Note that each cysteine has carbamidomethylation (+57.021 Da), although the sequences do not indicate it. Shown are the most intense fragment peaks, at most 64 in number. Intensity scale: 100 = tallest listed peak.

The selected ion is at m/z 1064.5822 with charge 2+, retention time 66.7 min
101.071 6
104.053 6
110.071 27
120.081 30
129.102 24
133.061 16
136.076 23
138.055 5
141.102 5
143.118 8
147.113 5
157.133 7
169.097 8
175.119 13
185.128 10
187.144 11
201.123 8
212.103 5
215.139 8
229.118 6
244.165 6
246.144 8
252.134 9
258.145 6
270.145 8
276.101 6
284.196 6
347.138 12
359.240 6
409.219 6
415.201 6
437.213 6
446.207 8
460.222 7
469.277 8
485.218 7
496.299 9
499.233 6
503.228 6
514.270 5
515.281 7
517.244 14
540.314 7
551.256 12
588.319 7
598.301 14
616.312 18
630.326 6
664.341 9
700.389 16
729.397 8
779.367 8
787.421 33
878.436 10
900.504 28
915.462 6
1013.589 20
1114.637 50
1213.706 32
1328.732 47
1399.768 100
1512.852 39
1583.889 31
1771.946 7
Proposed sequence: VGLSGMAIADVTLLSGFHALR
Match probability: 99%
Runners-up: -
PTMs: none | Precursor error: -0.6 ppm | Bond coverage: 14 of 20 | Order taken from the database: V1-S4, G5-M6, G16-F17, A19-L20
Fragment matches: 104.05 [M immonium], 110.07 [H immonium], 120.08 [F immonium], 129.10 [a2], 157.13 [internal-AI-CO], 175.12 [y1], 185.13 [internal-AI], 187.14 [internal-TL-CO], 201.12 [internal-LS], 215.14 [internal-TL], 258.15 [internal-GLS], 276.10 [internal-SGM], 347.14 [internal-SGMA], 359.24 [y3], 496.30 [y4], 588.32 [a7], 598.30 [b7-H2O], 616.31 [b7], 700.39 [y6], 729.40 [b8], 787.42 [y7], 900.50 [y8], 915.46 [b10], 1013.59 [y9], 1114.64 [y10], 1213.71 [y11], 1328.73 [y12], 1399.77 [y13], 1512.85 [y14], 1583.89 [y15], 1771.95 [y17]

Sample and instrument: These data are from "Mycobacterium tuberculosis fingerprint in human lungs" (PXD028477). The study's record names Homo sapiens and Mycobacterium tuberculosis H37Rv. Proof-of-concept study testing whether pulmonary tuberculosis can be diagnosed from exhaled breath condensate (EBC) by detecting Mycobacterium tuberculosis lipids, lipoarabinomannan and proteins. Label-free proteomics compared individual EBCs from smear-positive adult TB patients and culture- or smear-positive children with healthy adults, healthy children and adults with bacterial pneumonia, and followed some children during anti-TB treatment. Recorded for this sample: material: exhaled breath condensate; extract: total protein, trypsin digest. For digestion, trypsin was used. Acquired on Q Exactive HF-X.